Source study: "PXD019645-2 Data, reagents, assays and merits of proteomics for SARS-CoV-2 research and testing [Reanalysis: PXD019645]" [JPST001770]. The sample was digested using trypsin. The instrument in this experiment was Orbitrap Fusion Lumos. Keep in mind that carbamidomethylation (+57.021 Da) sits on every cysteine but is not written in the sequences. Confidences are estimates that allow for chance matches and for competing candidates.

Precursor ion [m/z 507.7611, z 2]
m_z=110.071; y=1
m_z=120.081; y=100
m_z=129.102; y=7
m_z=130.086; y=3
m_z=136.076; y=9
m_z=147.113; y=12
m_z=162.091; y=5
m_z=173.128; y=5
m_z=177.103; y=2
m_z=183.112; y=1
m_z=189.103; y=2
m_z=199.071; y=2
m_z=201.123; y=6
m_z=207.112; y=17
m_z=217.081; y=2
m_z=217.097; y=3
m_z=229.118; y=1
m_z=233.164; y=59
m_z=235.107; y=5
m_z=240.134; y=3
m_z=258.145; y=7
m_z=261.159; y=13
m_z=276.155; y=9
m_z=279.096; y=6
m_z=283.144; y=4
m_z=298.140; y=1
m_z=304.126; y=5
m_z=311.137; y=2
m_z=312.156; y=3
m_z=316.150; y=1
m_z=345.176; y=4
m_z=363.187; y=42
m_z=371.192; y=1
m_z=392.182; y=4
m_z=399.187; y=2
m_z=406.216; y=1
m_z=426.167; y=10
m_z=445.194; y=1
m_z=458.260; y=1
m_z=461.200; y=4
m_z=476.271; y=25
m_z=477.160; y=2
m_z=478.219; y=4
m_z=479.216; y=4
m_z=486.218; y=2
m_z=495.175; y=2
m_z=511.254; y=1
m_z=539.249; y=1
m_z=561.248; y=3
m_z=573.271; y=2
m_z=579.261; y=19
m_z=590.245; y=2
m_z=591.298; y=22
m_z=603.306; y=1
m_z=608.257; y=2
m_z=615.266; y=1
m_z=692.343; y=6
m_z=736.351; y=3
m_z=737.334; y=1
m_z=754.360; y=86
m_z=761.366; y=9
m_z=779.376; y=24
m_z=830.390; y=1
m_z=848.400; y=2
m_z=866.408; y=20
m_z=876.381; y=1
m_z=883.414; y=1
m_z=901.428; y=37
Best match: LFYDISEK 99%
Mods: none | Elemental formula: C48H71N9O15 | Backbone bonds with an ion: 7 of 7 | Stretches of unproven order: none
Assignments: {"imm. F": 120.081, "y1-H2O": 129.102, "y1-NH3": 130.086, "imm. Y": 136.076, "y1": 147.113, "int IS-CO": 173.128, "int IS-H2O": 183.112, "int SE-H2O": 199.071, "int IS": 201.123, "int SE": 217.081, "int DI": 229.118, "a2": 233.164, "y2-H2O": 258.145, "b2": 261.159, "y2": 276.155, "int YD": 279.096, "int FY-CO": 283.144, "int DIS-H2O": 298.140, "int FY": 311.137, "int DIS": 316.150, "y3-H2O": 345.176, "y3": 363.187, "int YDI": 392.182, "b3-H2O": 406.216, "int FYD": 426.167, "int DISE": 445.194, "y4-H2O": 458.260, "y4": 476.271, "int YDIS": 479.216, "a4": 511.254, "b4": 539.249, "y5": 591.298, "y6-H2O": 736.351, "y6-NH3": 737.334, "y6": 754.360, "y7-H2O": 883.414, "y7": 901.428}